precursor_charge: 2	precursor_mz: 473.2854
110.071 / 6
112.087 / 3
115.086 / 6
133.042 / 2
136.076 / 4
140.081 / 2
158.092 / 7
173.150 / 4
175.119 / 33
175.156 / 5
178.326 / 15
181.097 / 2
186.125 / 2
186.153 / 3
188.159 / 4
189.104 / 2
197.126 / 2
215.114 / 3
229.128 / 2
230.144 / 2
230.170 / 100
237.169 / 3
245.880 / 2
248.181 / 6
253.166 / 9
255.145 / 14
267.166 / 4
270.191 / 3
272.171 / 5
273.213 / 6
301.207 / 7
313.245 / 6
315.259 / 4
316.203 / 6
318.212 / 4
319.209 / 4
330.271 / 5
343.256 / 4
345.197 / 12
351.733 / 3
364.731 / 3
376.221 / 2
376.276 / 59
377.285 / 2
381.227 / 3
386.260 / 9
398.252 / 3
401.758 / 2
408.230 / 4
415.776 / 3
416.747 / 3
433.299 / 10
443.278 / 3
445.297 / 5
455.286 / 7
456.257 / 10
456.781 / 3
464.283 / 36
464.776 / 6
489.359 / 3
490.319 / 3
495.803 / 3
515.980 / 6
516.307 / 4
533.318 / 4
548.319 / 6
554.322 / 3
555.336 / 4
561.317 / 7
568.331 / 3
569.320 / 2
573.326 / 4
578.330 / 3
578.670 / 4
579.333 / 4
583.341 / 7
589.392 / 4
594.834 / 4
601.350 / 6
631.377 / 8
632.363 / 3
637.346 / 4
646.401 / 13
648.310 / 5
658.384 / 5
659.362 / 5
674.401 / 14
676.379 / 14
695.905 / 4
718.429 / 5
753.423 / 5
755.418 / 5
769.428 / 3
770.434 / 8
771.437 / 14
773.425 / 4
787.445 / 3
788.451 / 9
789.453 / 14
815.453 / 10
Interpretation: IRQYLPR
Estimated confidence: 0.99
Chemical formula: C43H72N14O10 | Theoretical neutral mass: 944.5556 Da | Explained intensity: 29% | Cleavages seen: 6 of 6 | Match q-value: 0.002 | Protein's organism: Homo sapiens | Measured neutral mass: 944.556 Da | Order not shown by the fragments: none
Peak annotations: precursor-H2O^2+ (464.28); y1 (175.12); y5 (676.38); y2-NH3 (255.15); b5 (674.40); a5 (646.40); y6-NH3 (815.45); b2-NH3 (253.17); b4 (561.32); y1-NH3 (158.09); y4 (548.32); precursor-NH3^2+ (464.78); y2 (272.17); y5-NH3 (659.36); y6-NH3^2+ (408.23); imm Y (136.08); a4 (533.32); imm R-NH3 (112.09); b3 (398.25); y6^2+ (416.75); b3-NH3 (381.23); b2 (270.19)

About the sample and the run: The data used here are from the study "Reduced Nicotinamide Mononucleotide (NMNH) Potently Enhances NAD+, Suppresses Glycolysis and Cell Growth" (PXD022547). The sample derives from Homo sapiens. Recorded for this sample: material: cultured cells. Digestion enzyme: trypsin. Which instrument and fragmentation? Orbitrap Fusion Lumos and HCD.